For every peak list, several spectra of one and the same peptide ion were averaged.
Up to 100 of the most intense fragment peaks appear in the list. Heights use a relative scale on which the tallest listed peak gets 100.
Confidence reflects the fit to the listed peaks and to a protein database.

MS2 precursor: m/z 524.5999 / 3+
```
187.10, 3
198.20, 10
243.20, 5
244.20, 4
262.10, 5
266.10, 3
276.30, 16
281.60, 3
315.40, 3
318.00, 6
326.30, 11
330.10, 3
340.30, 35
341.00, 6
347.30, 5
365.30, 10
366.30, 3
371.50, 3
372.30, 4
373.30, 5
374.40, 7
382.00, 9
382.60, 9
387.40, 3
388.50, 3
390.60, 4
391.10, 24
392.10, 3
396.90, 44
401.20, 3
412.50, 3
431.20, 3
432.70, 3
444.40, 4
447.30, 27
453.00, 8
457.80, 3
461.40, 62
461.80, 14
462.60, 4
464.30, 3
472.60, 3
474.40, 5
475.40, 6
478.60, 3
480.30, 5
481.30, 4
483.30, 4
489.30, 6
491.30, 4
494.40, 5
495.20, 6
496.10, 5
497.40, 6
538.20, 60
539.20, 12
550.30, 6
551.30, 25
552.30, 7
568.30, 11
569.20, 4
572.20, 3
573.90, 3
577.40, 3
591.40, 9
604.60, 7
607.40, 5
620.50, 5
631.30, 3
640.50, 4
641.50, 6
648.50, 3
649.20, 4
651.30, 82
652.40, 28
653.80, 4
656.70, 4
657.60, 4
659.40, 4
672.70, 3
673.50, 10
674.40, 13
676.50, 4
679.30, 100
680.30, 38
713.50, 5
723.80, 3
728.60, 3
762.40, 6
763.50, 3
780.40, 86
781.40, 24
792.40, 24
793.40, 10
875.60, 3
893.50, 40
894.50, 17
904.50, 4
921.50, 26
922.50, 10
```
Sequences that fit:
#1 HQVWQIEIFDEK 0.99
PTMs: none
Molecular formula: C73H106N18O21
Monoisotopic mass: 1570.7780 Da
Explained intensity: 70%
Protein match: 1,4-dihydroxy-2-naphthoyl-CoA hydrolase (menI, P77781)
Protein positions: 111-122
Protein's organism: Escherichia coli
Peak assignments: 266.10 b2; 276.30 b4^2 or y2; 326.30 y5^2; 340.30 b5^2; 365.30 b3; 366.30 b3 iso1; 391.10 y3; 392.10 y3 iso1; 396.90 b6^2; 447.30 y7^2; 461.40 b7^2; 538.20 y4; 539.20 y4 iso1; 551.30 b4; 552.30 b4 iso1; 591.40 b9^2; 651.30 y5; 652.40 y5 iso1; 679.30 b5; 680.30 b5 iso1; 780.40 y6; 781.40 y6 iso1; 792.40 b6; 793.40 b6 iso1; 893.50 y7; 894.50 y7 iso1; 921.50 b7; 922.50 b7 iso1

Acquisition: Sample: Escherichia coli. The experiment used CID for fragmentation. The fragment scans are low resolution (about ±0.5 m/z).